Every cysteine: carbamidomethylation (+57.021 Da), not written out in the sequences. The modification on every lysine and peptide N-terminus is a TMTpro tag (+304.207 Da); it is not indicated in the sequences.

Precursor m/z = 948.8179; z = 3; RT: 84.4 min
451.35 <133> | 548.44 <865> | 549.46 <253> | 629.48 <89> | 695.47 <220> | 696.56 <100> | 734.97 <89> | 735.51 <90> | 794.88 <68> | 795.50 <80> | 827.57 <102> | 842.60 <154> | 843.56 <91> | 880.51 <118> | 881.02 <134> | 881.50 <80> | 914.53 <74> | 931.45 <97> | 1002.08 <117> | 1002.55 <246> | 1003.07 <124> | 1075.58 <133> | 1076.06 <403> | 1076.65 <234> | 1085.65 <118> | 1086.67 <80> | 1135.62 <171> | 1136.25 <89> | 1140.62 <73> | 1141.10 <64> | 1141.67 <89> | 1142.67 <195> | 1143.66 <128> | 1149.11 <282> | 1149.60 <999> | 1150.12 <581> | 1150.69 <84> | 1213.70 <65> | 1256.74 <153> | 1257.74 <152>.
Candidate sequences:
  GSHQISLDNPDYQQDFFPK	99%
Modifications: only the fixed ones; Formula: C116[13C]14H192N28[15N]4O39; Precursor error: -2.0 ppm; Explained intensity: 50%; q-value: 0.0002; From protein: Epidermal growth factor receptor (EGFR, P00533); Residues: 1161-1179; Taxon: Homo sapiens; Neutral mass: 2843.432 Da
Peak annotations:
548.44,y2
1149.11,b17^2
549.46,y2 M+1
695.47,y3
1142.67,b8
842.60,y4
1256.74,b9
1257.74,b9 M+1
1075.58,b16^2
451.35,y1
1143.66,b8 M+1
880.51,b13^2
1085.65,y6
1002.08,b15^2
827.57,b5
696.56,y3 M+1
843.56,y4 M+1
734.97,b11^2
1086.67,y6 M+1
914.53,b6
794.88,y10^2
1213.70,y7

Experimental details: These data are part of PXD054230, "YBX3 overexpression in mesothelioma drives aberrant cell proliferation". The biological material was derived from Homo sapiens. The sample: material: cultured cells; extract: OOPS interface (RNA-bound proteins); mixed conditions: mesothelioma patient-derived cell lines 7T, 8T, 13T and healthy primary control cells. Cleavage enzyme: trypsin. Setup: Orbitrap Fusion Lumos, CID. Fragments were measured at unit resolution, so match them within 0.5 m/z.